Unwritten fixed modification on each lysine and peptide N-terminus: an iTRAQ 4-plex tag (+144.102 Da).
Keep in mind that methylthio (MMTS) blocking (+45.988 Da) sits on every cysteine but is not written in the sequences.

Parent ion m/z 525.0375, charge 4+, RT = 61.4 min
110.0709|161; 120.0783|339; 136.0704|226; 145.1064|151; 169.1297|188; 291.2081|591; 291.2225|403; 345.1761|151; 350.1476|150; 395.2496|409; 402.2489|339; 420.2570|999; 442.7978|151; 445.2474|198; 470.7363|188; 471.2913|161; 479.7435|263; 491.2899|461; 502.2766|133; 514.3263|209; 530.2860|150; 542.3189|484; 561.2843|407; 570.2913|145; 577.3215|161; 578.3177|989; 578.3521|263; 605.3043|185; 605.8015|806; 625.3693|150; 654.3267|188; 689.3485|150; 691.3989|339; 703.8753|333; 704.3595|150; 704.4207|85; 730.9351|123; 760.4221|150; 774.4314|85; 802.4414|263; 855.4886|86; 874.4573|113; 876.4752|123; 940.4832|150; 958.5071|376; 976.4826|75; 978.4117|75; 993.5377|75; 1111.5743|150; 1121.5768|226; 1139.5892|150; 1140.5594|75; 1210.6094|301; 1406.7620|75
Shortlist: {"IHFM(+15.99)LSSYAPVISAEK": "secure, 99%"}
Mods: oxidation on M4 | Molecular formula: C91[13C]6H153N21[15N]2O26S | Precursor error: -0.5 ppm | Share of listed intensity explained: 66% | Backbone bonds with an ion: 12 of 15 | Measured neutral mass: 2096.121 Da | Residues whose order the peaks leave open: I1-H2, S7-Y8, E15-K16
Peak identities: 110.0709: H immonium, 120.0783: F immonium, 345.1761: b_4++, 395.2496: b_2, 402.2489: y_2-H2O, 420.2570: y_2, 445.2474: b_6++, 479.7435: b_7-H2O++, 491.2899: y_3, 514.3263: a_3, 542.3189: b_3, 561.2843: b_8-H2O++, 570.2913: b_8++, 578.3177: y_4, 605.8015: b_9++, 654.3267: b_10++, 689.3485: b_4, 691.3989: y_5, 703.8753: b_11++, 760.4221: b_12++, 802.4414: b_5, 958.5071: b_7-H2O, 1111.5743: a_8, 1121.5768: b_8-H2O, 1139.5892: b_8, 1210.6094: b_9

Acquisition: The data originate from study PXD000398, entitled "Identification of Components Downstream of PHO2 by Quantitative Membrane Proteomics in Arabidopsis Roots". The sample originates from Arabidopsis thaliana. Root membrane proteins were digested with trypsin, labelled with iTRAQ 4-plex and fractionated by SCX. LC-MS/MS ran on a Waters Q-TOF Premier (replicate 1) or an AB SCIEX TripleTOF 5600 (replicates 2 and 3). Sample conditions: material: root; fraction: SCX fraction 48. The peptides come from proteins digested with trypsin. Instrument for these spectra: TripleTOF 5600.